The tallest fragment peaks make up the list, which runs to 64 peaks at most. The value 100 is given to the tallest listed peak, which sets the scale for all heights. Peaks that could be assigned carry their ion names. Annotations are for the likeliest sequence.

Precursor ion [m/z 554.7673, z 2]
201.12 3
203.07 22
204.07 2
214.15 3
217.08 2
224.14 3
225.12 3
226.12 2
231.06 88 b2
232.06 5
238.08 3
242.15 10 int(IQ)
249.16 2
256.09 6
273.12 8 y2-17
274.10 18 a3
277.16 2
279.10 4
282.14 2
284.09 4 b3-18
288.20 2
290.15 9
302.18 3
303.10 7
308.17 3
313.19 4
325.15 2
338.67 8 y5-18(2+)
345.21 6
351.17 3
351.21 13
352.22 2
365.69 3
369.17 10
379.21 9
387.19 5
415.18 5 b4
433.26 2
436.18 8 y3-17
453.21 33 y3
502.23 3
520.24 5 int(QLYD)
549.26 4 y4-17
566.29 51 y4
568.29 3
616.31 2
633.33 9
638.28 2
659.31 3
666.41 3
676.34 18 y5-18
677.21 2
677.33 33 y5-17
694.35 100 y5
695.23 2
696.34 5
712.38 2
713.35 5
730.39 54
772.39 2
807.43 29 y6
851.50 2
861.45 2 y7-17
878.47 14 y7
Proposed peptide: DDAIQLYDR
Certainty: secure, 99%
Other contenders: n/a
Calculated mass: 1107.5197 Da; Mass error: +0.4 ppm; Matched intensity: 64%; Bonds covered: 5 of 8; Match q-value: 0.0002; Order not fixed by the main ion series: Y7-R9

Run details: The specimen is from Rattus norvegicus. Primary rat hepatocyte proteins digested and analysed by LC-MS/MS on a Q Exactive HF-X to identify 3-OH-NBP-modified Cys, Lys and Ser sites. Protease: trypsin. Data were collected on Q Exactive HF-X.